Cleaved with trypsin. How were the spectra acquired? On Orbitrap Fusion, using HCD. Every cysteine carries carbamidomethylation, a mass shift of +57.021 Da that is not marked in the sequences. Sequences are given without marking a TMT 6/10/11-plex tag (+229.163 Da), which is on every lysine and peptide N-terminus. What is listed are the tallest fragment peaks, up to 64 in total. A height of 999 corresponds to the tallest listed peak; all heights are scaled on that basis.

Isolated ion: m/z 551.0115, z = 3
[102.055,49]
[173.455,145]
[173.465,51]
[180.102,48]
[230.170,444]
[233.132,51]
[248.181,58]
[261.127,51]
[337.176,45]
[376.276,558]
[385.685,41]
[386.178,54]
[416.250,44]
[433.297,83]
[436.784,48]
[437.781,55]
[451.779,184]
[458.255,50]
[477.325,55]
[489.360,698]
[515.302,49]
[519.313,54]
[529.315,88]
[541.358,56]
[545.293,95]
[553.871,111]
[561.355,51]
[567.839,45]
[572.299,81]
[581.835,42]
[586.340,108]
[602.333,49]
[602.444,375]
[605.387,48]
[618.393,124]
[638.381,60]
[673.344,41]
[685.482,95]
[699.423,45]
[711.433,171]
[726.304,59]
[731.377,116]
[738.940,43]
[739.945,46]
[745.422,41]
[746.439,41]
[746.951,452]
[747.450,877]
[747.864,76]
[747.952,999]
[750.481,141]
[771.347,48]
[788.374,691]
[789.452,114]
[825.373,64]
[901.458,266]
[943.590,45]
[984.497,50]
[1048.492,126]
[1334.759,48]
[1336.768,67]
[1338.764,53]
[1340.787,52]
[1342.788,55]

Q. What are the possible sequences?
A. WEKPYLK (0.95)

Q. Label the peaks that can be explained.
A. imm E = 102.055 | intact tag = 230.170 | y1 = 376.276 | b1 = 416.250 | b3++ = 451.779 | y2 = 489.360 | b2 = 545.293 | y5++ = 553.871 | b5++ = 581.835 | y6++ = 618.393 | b6++ = 638.381

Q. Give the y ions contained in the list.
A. y1, y2, y5 and y6.

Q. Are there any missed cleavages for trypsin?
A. No, none.

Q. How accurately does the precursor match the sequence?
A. Calculated m/z 551.0111 implies an error of +0.8 ppm.

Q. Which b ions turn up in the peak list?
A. b1, b2, b3, b5 and b6.